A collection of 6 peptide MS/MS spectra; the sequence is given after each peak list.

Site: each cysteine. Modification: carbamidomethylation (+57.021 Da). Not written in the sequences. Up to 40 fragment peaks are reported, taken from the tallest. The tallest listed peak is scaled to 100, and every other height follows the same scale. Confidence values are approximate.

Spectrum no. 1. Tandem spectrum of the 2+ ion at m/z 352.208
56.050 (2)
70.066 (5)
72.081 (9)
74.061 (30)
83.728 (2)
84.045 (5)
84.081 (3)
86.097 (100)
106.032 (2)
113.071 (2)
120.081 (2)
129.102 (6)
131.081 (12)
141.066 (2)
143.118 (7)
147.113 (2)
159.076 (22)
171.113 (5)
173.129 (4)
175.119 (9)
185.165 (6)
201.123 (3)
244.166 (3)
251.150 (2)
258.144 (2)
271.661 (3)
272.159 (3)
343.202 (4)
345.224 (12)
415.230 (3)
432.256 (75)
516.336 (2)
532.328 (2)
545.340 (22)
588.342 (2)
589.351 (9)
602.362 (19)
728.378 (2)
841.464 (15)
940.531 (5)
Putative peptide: TGISGIR (very high)
Elemental formula: C29H54N10O10; Explained intensity: 79%; Cleavages seen: 5 of 6
Identified fragments:
56.050 (2) [unassigned]
70.066 (5) [unassigned]
72.081 (9) [unassigned]
74.061 (30) [a1]
83.728 (2) [unassigned]
84.045 (5) [unassigned]
84.081 (3) [unassigned]
86.097 (100) [immonium L/I]
106.032 (2) [unassigned]
113.071 (2) [unassigned]
120.081 (2) [unassigned]
129.102 (6) [unassigned]
131.081 (12) [a2]
141.066 (2) [b2-H2O]
143.118 (7) [internal GI-CO]
147.113 (2) [unassigned]
159.076 (22) [b2]
171.113 (5) [internal GI]
173.129 (4) [internal IS-CO]
175.119 (9) [y1]
185.165 (6) [unassigned]
201.123 (3) [internal IS]
244.166 (3) [a3]
251.150 (2) [unassigned]
258.144 (2) [internal GIS]
271.661 (3) [unassigned]
272.159 (3) [b3]
343.202 (4) [precursor-H2O++]
345.224 (12) [y3]
415.230 (3) [y4-NH3]
432.256 (75) [y4]
516.336 (2) [unassigned]
532.328 (2) [unassigned]
545.340 (22) [y5]
588.342 (2) [unassigned]
589.351 (9) [unassigned]
602.362 (19) [y6]
728.378 (2) [unassigned]
841.464 (15) [unassigned]
940.531 (5) [unassigned]

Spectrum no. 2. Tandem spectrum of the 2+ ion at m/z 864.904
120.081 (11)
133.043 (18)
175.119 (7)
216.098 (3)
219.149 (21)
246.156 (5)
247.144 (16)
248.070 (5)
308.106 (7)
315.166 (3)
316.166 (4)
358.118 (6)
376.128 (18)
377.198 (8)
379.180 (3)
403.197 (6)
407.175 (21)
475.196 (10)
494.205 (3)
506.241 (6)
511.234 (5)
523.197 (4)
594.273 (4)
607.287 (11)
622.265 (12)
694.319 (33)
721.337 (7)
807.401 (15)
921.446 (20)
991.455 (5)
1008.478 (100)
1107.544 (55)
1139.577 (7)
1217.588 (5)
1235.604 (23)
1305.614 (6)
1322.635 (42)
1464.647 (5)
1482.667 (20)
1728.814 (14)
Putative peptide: VFCSQVSNLSTEMAR (very high)
Elemental formula: C71H117N21O25S2; Explained intensity: 96%; Cleavages seen: 13 of 14
Identified fragments:
120.081 (11) [immonium F]
133.043 (18) [immonium C(cam)]
175.119 (7) [y1]
216.098 (3) [internal SQ]
219.149 (21) [a2]
246.156 (5) [y2]
247.144 (16) [b2]
248.070 (5) [internal CS]
308.106 (7) [internal FC]
315.166 (3) [internal SQV]
316.166 (4) [unassigned]
358.118 (6) [internal CSQ-H2O]
376.128 (18) [internal CSQ]
377.198 (8) [y3]
379.180 (3) [a3]
403.197 (6) [unassigned]
407.175 (21) [b3]
475.196 (10) [internal CSQV]
494.205 (3) [b4]
506.241 (6) [y4]
511.234 (5) [unassigned]
523.197 (4) [internal FCSQ]
594.273 (4) [a5]
607.287 (11) [y5]
622.265 (12) [b5]
694.319 (33) [y6]
721.337 (7) [b6]
807.401 (15) [y7]
921.446 (20) [y8]
991.455 (5) [y9-NH3]
1008.478 (100) [y9]
1107.544 (55) [y10]
1139.577 (7) [unassigned]
1217.588 (5) [y11-H2O]
1235.604 (23) [y11]
1305.614 (6) [y12-NH3]
1322.635 (42) [y12]
1464.647 (5) [y13-H2O]
1482.667 (20) [y13]
1728.814 (14) [precursor]

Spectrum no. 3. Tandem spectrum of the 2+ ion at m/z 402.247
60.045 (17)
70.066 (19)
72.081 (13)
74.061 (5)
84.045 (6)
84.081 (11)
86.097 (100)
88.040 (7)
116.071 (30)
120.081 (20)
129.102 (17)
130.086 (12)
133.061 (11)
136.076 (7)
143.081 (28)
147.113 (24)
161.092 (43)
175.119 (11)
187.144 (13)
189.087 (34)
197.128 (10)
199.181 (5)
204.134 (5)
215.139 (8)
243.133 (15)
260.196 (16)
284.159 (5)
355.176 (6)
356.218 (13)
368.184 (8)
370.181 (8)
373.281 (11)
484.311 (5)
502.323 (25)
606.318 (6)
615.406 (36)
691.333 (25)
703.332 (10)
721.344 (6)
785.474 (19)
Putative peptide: STIELLK (high); STLELIK (very low)
These differ only by I and L, which have the same mass.
Elemental formula: C36H66N8O12; Explained intensity: 64%; Cleavages seen: 5 of 6
Identified fragments (best match):
60.045 (17) [a1]
70.066 (19) [unassigned]
72.081 (13) [unassigned]
74.061 (5) [immonium T]
84.045 (6) [immonium E-H2O]
84.081 (11) [immonium K-NH3]
86.097 (100) [immonium L/I]
88.040 (7) [unassigned]
116.071 (30) [unassigned]
120.081 (20) [unassigned]
129.102 (17) [y1-H2O]
130.086 (12) [y1-NH3]
133.061 (11) [unassigned]
136.076 (7) [unassigned]
143.081 (28) [unassigned]
147.113 (24) [y1]
161.092 (43) [a2]
175.119 (11) [unassigned]
187.144 (13) [internal TI-CO]
189.087 (34) [b2]
197.128 (10) [internal TI-H2O]
199.181 (5) [unassigned]
204.134 (5) [unassigned]
215.139 (8) [internal TI]
243.133 (15) [internal IE]
260.196 (16) [y2]
284.159 (5) [b3-H2O]
355.176 (6) [unassigned]
356.218 (13) [internal IEL]
368.184 (8) [unassigned]
370.181 (8) [unassigned]
373.281 (11) [y3]
484.311 (5) [y4-H2O]
502.323 (25) [y4]
606.318 (6) [unassigned]
615.406 (36) [y5]
691.333 (25) [unassigned]
703.332 (10) [unassigned]
721.344 (6) [unassigned]
785.474 (19) [unassigned]

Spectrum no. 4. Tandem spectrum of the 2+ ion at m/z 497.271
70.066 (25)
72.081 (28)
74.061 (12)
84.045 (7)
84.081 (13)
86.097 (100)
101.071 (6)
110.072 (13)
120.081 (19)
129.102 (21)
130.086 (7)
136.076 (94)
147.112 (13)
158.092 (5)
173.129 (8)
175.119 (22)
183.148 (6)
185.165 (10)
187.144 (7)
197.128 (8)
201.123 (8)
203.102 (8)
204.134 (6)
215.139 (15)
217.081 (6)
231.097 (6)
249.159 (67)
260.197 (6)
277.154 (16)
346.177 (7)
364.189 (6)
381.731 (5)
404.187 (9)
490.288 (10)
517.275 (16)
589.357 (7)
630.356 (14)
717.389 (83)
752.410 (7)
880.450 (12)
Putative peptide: LYSLINDR (very high)
Elemental formula: C44H72N12O14; Explained intensity: 63%; Cleavages seen: 6 of 7
Identified fragments:
70.066 (25) [unassigned]
72.081 (28) [unassigned]
74.061 (12) [unassigned]
84.045 (7) [unassigned]
84.081 (13) [unassigned]
86.097 (100) [immonium L/I]
101.071 (6) [unassigned]
110.072 (13) [unassigned]
120.081 (19) [unassigned]
129.102 (21) [unassigned]
130.086 (7) [unassigned]
136.076 (94) [immonium Y]
147.112 (13) [unassigned]
158.092 (5) [y1-NH3]
173.129 (8) [internal SL-CO]
175.119 (22) [y1]
183.148 (6) [unassigned]
185.165 (10) [unassigned]
187.144 (7) [unassigned]
197.128 (8) [unassigned]
201.123 (8) [internal SL]
203.102 (8) [unassigned]
204.134 (6) [unassigned]
215.139 (15) [unassigned]
217.081 (6) [unassigned]
231.097 (6) [unassigned]
249.159 (67) [a2]
260.197 (6) [unassigned]
277.154 (16) [b2]
346.177 (7) [b3-H2O]
364.189 (6) [b3]
381.731 (5) [unassigned]
404.187 (9) [y3]
490.288 (10) [unassigned]
517.275 (16) [y4]
589.357 (7) [unassigned]
630.356 (14) [y5]
717.389 (83) [y6]
752.410 (7) [unassigned]
880.450 (12) [y7]

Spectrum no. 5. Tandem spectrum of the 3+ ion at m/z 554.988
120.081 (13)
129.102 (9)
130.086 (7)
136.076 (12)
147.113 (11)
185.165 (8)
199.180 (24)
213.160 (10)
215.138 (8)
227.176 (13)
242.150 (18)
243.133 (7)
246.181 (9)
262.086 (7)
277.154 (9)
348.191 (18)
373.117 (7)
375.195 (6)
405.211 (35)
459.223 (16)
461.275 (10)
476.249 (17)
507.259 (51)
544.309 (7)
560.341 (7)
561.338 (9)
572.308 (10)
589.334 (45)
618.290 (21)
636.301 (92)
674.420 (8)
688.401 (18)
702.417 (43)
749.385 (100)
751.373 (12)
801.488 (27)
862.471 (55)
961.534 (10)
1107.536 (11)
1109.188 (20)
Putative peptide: IQYLALVLLETCVK (very high)
Elemental formula: C77H131N17O21S; Explained intensity: 86%; Cleavages seen: 10 of 13
Identified fragments:
120.081 (13) [unassigned]
129.102 (9) [y1-H2O]
130.086 (7) [y1-NH3]
136.076 (12) [immonium Y]
147.113 (11) [y1]
185.165 (8) [internal LV-CO]
199.180 (24) [internal LL-CO]
213.160 (10) [internal LV]
215.138 (8) [internal LE-CO]
227.176 (13) [internal LL]
242.150 (18) [b2]
243.133 (7) [internal LE]
246.181 (9) [y2]
262.086 (7) [internal TC]
277.154 (9) [internal YL]
348.191 (18) [internal YLA]
373.117 (7) [unassigned]
375.195 (6) [y6++]
405.211 (35) [b3]
459.223 (16) [unassigned]
461.275 (10) [internal YLAL]
476.249 (17) [internal QYLA]
507.259 (51) [y4]
544.309 (7) [unassigned]
560.341 (7) [unassigned]
561.338 (9) [a5]
572.308 (10) [b5-NH3]
589.334 (45) [b5]
618.290 (21) [y5-H2O]
636.301 (92) [y5]
674.420 (8) [a6]
688.401 (18) [unassigned]
702.417 (43) [b6]
749.385 (100) [y6]
751.373 (12) [unassigned]
801.488 (27) [b7]
862.471 (55) [y7]
961.534 (10) [y8]
1107.536 (11) [unassigned]
1109.188 (20) [unassigned]

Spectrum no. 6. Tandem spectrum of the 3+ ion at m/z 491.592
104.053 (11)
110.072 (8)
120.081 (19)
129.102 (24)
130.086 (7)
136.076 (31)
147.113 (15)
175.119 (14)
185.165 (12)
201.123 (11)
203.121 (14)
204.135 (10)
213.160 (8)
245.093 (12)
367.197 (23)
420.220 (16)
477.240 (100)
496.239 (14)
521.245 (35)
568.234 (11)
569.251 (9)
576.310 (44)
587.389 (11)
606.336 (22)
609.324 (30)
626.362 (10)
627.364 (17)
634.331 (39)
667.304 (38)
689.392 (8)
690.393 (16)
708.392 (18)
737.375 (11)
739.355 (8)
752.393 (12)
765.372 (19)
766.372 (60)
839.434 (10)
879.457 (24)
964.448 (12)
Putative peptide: RYGSGIMVLEYGK (very high)
Elemental formula: C66H105N17O19S; Explained intensity: 41%; Cleavages seen: 8 of 12
Identified fragments:
104.053 (11) [immonium M]
110.072 (8) [unassigned]
120.081 (19) [unassigned]
129.102 (24) [y1-H2O]
130.086 (7) [y1-NH3]
136.076 (31) [immonium Y]
147.113 (15) [y1]
175.119 (14) [unassigned]
185.165 (12) [unassigned]
201.123 (11) [unassigned]
203.121 (14) [unassigned]
204.135 (10) [y2]
213.160 (8) [unassigned]
245.093 (12) [unassigned]
367.197 (23) [y3]
420.220 (16) [y7++]
477.240 (100) [unassigned]
496.239 (14) [y4]
521.245 (35) [b5]
568.234 (11) [unassigned]
569.251 (9) [unassigned]
576.310 (44) [unassigned]
587.389 (11) [unassigned]
606.336 (22) [a6]
609.324 (30) [y5]
626.362 (10) [unassigned]
627.364 (17) [unassigned]
634.331 (39) [b6]
667.304 (38) [unassigned]
689.392 (8) [unassigned]
690.393 (16) [unassigned]
708.392 (18) [y6]
737.375 (11) [a7]
739.355 (8) [unassigned]
752.393 (12) [unassigned]
765.372 (19) [b7]
766.372 (60) [unassigned]
839.434 (10) [y7]
879.457 (24) [unassigned]
964.448 (12) [unassigned]

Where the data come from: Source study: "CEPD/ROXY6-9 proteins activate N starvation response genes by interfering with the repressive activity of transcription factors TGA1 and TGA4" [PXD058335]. Species of origin: Arabidopsis thaliana. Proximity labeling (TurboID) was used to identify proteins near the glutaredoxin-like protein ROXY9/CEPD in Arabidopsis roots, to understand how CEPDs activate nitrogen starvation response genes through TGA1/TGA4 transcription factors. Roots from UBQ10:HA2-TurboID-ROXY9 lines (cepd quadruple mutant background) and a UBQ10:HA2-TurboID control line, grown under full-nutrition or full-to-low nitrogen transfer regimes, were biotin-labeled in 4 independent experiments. Proteolytic enzyme: trypsin. Spectra from Q Exactive HF. The peak lists were processed by MaxQuant, which moves fragments of known charge to their 1+ m/z.